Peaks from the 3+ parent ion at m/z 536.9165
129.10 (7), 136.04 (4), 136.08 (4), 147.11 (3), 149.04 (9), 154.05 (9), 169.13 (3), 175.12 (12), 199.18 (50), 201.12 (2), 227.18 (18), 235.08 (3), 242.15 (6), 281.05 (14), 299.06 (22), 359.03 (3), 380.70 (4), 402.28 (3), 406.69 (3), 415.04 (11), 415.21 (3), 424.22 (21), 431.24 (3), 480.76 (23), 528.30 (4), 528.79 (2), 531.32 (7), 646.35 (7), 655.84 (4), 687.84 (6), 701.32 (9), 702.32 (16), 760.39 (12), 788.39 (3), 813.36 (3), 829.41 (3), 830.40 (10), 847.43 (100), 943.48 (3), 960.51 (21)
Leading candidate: SM[Oxidation]PVDKM[Oxidation]EEVAQGR
Match probability: 0.90
Modified residues: oxidation on M2 and oxidation on M7
Elemental formula: C64H109N19O25S2
Calculated mass: 1607.7283 Da
Error: -0.4 ppm
Intensity explained: 7%
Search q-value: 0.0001
Protein match: Serine protease SPPA, chloroplastic (SPPA, Q9C9C0)
Neutral mass: 1607.728 Da
Residues whose order the peaks leave open: S1-M2, P3-M7, E8-V10, A11-G13
Identified fragments: 175.12 y1 | 235.08 b2 | 431.24 y4 | 655.84 y12-CH4SO^2+ | 687.84 y12^2+ | 788.39 y7

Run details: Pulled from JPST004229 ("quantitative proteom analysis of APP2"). In terms of species, the sample is from Arabidopsis thaliana. The proteins underwent trypsin digestion. Run on Orbitrap Exploris 480, fragmented with HCD.